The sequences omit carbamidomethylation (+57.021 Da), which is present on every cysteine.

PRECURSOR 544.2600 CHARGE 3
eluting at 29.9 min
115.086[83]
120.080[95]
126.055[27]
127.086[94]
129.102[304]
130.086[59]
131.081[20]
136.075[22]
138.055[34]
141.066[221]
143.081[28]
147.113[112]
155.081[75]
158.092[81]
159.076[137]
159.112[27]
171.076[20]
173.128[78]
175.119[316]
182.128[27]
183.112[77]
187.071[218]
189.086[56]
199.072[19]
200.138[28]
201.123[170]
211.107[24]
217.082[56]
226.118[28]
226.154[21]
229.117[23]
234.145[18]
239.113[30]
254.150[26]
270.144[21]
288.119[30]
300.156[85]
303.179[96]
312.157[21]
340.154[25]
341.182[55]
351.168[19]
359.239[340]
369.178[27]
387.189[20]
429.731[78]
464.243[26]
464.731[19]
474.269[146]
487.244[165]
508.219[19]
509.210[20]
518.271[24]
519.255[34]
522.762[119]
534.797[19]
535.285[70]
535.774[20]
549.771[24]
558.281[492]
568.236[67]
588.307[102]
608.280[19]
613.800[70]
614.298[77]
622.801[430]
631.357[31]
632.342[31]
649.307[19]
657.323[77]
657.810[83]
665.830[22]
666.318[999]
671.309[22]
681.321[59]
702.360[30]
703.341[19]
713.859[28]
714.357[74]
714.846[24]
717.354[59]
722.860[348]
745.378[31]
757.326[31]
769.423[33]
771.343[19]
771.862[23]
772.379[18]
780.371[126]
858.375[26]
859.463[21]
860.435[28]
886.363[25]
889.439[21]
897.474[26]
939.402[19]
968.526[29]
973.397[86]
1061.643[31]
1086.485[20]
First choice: ADLSEAAN[Deamidated]RNNDALR (prob. 65%) / ADLSEAANRN[Deamidated]NDALR (prob. 20%) / something else (prob. 15%)
The doubt is over which residue is modified.
Taxon: Homo sapiens
Interpreted peaks for the leading candidate: 115.086 = internal-AA-CO, 143.081 = internal-AA, 158.092 = y1-NH3, 159.076 = a2, 173.128 = internal-LS-CO, 175.119 = y1, 183.112 = internal-LS-H2O, 187.071 = b2, 189.086 = internal-SE-CO, 199.072 = internal-SE-H2O, 201.123 = internal-LS, 217.082 = internal-SE, 229.117 = internal-DL, 288.119 = internal-SEA, 300.156 = b3, 359.239 = y3, 369.178 = b4-H2O, 387.189 = b4, 429.731 = y7^2, 474.269 = y4, 487.244 = y8^2, 522.762 = y9^2, 549.771 = y10-NH3^2, 558.281 = y10^2, 588.307 = y5, 613.800 = y11-H2O^2, 614.298 = y11-H2O^2 13C, 622.801 = y11^2, 657.810 = y12-NH3^2, 666.318 = y12^2, 702.360 = y6, 713.859 = y13-H2O^2, 722.860 = y13^2, 771.862 = y14-NH3^2, 780.371 = y14^2

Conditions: The specimen is from Homo sapiens. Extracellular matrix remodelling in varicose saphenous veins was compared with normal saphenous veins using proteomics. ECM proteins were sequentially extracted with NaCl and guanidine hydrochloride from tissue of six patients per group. Sample conditions: material: saphenous vein tissue; clinical group: varicose vein; extract: 4 M guanidine hydrochloride extract. Fragmented using HCD.